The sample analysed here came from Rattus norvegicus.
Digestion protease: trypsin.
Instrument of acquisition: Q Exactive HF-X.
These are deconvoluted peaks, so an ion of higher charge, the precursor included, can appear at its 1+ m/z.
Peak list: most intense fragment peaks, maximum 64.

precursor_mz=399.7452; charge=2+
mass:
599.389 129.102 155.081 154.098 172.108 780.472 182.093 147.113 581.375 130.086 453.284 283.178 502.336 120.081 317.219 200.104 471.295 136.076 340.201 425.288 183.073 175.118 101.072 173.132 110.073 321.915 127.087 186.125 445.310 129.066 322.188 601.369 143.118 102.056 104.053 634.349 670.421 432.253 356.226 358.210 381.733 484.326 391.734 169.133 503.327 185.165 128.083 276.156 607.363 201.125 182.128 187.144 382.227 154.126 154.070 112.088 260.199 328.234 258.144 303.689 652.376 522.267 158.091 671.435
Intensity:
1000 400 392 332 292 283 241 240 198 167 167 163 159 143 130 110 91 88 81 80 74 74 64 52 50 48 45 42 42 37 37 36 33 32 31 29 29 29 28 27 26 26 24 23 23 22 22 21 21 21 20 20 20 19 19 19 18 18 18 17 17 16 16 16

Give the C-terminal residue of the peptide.
Lysine [K].

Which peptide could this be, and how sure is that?
QAPGKGLK (0.99)

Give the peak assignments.
y1: 147.113
y2: 260.199
y3: 317.219
y4: 445.310
y5: 502.336
y6: 599.389
y7: 670.421
b2: 200.104
b7: 652.376
y1-H2O: 129.102
y1-NH3: 130.086
b2-H2O: 182.093
b2-NH3: 183.073
b6-NH3: 522.267
a1: 101.072
a2: 172.108
int PG-CO: 127.087
int PG: 155.081
int GK: 186.125
int PGK: 283.178
int PGKG: 340.201
int GKGL: 356.226
int PGKGL: 453.284
y7 13C: 671.435